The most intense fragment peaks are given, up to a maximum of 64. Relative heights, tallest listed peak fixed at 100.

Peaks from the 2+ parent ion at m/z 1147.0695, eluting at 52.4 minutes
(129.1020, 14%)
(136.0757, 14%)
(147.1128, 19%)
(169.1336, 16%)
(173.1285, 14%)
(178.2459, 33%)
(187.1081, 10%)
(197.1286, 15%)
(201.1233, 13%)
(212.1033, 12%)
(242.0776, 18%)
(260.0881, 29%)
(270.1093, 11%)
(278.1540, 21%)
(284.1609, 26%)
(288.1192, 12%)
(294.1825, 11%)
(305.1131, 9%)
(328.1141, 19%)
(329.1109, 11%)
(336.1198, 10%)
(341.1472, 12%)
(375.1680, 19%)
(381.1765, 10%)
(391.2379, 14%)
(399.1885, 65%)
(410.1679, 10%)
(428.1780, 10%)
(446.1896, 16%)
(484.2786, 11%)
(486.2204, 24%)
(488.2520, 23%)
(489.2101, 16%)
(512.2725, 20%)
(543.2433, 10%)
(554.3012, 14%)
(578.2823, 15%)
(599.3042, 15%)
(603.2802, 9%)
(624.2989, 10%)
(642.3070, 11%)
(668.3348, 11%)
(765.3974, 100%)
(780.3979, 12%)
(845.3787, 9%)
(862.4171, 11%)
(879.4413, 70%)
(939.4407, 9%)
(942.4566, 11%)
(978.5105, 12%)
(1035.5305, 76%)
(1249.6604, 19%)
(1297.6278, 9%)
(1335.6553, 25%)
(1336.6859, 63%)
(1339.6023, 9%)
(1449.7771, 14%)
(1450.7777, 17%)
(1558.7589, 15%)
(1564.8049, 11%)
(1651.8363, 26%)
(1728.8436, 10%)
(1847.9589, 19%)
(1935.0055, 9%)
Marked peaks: 129.1020 (y1-H2O+) | 136.0757 (Imm-Y) | 147.1128 (y1+) | 169.1336 (internal PV-CO) | 173.1285 (internal IS-CO) | 187.1081 (internal SV) | 197.1286 (internal PV) | 201.1233 (internal IS) | 212.1033 (internal NP) | 242.0776 (b3-H2O+) | 260.0881 (b3+) | 278.1540 (y2+) | 284.1609 (internal VSP) | 341.1472 (b4-H2O+) | 375.1680 (internal PNY) | 391.2379 (y3+) | 399.1885 (internal PVSD) | 428.1780 (b5-H2O+) | 446.1896 (b5+) | 488.2520 (internal PNYL) | 489.2101 (internal NPNY) | 512.2725 (internal PVSDI) | 543.2433 (b6+) | 554.3012 (y4+) | 599.3042 (internal PVSDIS) | 624.2989 (b7-H2O+) | 642.3070 (b7+) | 765.3974 (y6+) | 862.4171 (y7-NH3+) | 879.4413 (y7+) | 939.4407 (b10-H2O+) | 978.5105 (y8+) | 1035.5305 (y9+) | 1249.6604 (y11+) | 1297.6278 (b14-H2O+) | 1336.6859 (y12+) | 1449.7771 (y13+) | 1450.7777 (y13+ 13C) | 1564.8049 (y14+) | 1651.8363 (y15+) | 1847.9589 (y17+) | 1935.0055 (y18+)
First choice: DGSVSPVSDISTLGVNPNYLMK
Assignment confidence: 99%
Mods: none
Molecular formula: C99H161N25O35S
Theoretical neutral mass: 2292.1308 Da
Explained intensity: 76%
Cleavages seen: 17 of 21
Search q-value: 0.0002
Precursor neutral mass: 2292.124 Da
Residues whose order the peaks leave open: D1-S3, T12-L13, P17-N18

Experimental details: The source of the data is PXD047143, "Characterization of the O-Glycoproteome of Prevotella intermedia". The sample derives from Prevotella intermedia ATCC 25611 = DSM 20706. Sample conditions: strain: ATCC 25611. The peptides come from proteins digested with trypsin. The instrument used was Orbitrap Fusion Lumos.